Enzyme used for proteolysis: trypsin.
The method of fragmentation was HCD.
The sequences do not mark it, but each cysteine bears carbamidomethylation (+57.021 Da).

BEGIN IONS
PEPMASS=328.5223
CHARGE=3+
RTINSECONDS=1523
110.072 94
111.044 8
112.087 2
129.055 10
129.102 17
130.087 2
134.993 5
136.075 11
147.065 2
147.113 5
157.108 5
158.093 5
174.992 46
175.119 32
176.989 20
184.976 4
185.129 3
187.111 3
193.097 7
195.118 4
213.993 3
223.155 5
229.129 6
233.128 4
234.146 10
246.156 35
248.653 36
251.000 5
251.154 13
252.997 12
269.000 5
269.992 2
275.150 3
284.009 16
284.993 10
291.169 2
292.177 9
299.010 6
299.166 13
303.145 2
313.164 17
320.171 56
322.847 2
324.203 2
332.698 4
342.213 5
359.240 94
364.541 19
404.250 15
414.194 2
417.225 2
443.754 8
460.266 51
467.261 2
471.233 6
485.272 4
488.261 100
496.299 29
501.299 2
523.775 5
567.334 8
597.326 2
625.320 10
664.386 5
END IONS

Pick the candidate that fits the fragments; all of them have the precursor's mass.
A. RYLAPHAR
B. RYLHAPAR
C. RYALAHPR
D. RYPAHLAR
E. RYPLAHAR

D (RYPAHLAR). Tally of matched b and y ions: 5 for A, 5 for B, 4 for C, 13 for D and 7 for E.

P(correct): 99%
Fragment ions:
m/z 175.119: y1
m/z 246.156: y2
m/z 359.240: y3
m/z 496.299: y4
m/z 248.653: y4^2+
m/z 567.334: y5
m/z 664.386: y6
m/z 332.698: y6^2+
m/z 320.171: b2
m/z 417.225: b3
m/z 488.261: b4
m/z 625.320: b5
m/z 313.164: b5^2+
m/z 157.108: y1-H2O
m/z 158.093: y1-NH3
m/z 229.129: y2-NH3
m/z 342.213: y3-NH3
m/z 303.145: b2-NH3
m/z 471.233: b4-NH3
m/z 292.177: a2
m/z 460.266: a4
m/z 597.326: a5
m/z 322.847: parent-NH3^3+
m/z 185.129: internal LA
m/z 110.072: H immonium
m/z 112.087: R-NH3 immonium
m/z 136.075: Y immonium